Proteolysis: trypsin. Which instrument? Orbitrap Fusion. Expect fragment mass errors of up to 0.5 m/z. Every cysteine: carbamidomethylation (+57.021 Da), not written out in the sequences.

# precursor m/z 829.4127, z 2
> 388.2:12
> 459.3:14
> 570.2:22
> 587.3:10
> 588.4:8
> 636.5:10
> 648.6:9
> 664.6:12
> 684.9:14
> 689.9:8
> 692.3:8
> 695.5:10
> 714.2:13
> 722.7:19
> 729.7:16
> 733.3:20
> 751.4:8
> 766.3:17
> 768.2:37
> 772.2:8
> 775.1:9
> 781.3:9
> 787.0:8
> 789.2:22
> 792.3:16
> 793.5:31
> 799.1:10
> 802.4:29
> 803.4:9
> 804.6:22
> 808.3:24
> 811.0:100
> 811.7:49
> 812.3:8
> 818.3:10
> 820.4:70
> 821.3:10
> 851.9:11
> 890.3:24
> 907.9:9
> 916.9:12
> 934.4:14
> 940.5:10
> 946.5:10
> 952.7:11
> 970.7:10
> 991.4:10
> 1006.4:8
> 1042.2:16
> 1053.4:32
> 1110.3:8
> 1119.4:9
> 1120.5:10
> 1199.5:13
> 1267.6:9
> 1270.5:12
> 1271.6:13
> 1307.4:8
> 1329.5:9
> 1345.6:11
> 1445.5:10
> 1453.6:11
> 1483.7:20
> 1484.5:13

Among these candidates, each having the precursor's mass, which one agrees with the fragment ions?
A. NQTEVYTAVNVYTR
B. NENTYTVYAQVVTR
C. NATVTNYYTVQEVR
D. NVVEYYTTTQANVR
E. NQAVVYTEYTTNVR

Selected: D, NVVEYYTTTQANVR. Looking at matched b and y ions, we get 5 for A, 4 for B, 3 for C, 14 for D and 4 for E.

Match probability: 0.99
Annotation: y3 388.2; y4 459.3; y7 789.2; y8 890.3; y9 1053.4; y11 1345.6; b6 768.2; b10 1199.5; b11 1270.5; b13 1483.7; y5-17 570.2; y5 or b5-18 587.3; y7-17 or y13^2 772.2; parent-18^2 820.4